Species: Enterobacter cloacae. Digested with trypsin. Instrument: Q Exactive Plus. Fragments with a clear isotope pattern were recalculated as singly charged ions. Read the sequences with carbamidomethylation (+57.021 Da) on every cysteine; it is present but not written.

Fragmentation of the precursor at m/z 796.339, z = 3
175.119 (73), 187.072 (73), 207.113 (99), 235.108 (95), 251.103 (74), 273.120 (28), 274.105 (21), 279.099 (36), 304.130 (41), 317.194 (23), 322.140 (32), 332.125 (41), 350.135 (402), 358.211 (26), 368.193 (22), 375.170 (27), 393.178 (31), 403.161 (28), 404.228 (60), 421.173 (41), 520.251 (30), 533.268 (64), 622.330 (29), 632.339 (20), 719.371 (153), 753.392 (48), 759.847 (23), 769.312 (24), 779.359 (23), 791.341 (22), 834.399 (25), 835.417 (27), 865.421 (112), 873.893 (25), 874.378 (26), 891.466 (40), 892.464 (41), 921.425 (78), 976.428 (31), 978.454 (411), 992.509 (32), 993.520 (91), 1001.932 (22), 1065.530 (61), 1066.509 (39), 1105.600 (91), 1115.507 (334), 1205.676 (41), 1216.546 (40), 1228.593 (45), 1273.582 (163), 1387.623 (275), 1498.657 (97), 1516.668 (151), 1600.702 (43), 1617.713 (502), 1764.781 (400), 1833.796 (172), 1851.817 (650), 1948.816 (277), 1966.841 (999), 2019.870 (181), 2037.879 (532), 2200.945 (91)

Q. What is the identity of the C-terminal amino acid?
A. Arginine, i.e. R.

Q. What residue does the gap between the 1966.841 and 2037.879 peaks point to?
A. The observed gap, 71.038, agrees with the residue mass of alanine (A), 71.037.

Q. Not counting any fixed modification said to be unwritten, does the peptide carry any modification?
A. Negative.

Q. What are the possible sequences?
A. ADYADSFTENGTHGSDSVESAAR
Certainty: very strong, 99%

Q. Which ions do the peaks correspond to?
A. {"175.119": "y1", "317.194": "y3", "404.228": "y4", "533.268": "y5", "632.339": "y6", "719.371": "y7", "834.399": "y8", "921.425": "y9", "978.454": "y10", "1115.507": "y11", "1273.582": "y13", "1387.623": "y14", "1516.668": "y15", "1617.713": "y16", "1764.781": "y17", "1851.817": "y18", "1966.841": "y19", "2037.879": "y20", "2200.945": "y21", "187.072": "b2", "350.135": "b3", "421.173": "b4", "1498.657": "y15-H2O", "1600.702": "y16-NH3", "873.893": "y17-H2O 2+", "874.378": "y17-NH3 2+", "1833.796": "y18-H2O", "1948.816": "y19-H2O", "2019.870": "y20-H2O", "332.125": "b3-H2O", "403.161": "b4-H2O", "322.140": "a3", "393.178": "a4", "207.113": "internal-YA-CO", "235.108": "internal-YA", "251.103": "internal-DY-CO", "273.120": "internal-NGT", "274.105": "internal-ADS", "279.099": "internal-DY"}